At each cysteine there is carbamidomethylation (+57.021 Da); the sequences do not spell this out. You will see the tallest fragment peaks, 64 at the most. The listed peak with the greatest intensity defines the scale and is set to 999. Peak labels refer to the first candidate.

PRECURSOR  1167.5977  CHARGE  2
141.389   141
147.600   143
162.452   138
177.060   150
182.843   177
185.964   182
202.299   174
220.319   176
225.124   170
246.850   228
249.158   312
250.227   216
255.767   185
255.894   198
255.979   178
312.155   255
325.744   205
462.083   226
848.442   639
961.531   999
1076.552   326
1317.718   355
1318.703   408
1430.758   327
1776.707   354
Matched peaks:
848.442: y7
961.531: y8 +I
1076.552: y9 +D
1317.718: y11 +QL
1430.758: y12 +I
249.158: a2
312.155: PVD internal
Candidate: YLDSNPVDIQLDIPMLGQFR
Confidence: 90%
Chemical formula: C105H164N26O32S
Calculated mass: 2333.1726 Da
Matched intensity: 47%
Protein match: Phenol 2-monooxygenase (MMYC01_205032, A0A175W2Y1)
Taxon: Madurella mycetomatis
Stretches of unproven order: Y1-D8, Q10-L11, P14-R20

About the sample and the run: Origin (species): Madurella mycetomatis. Cleaved with trypsin. Acquisition: HCD on Q Exactive.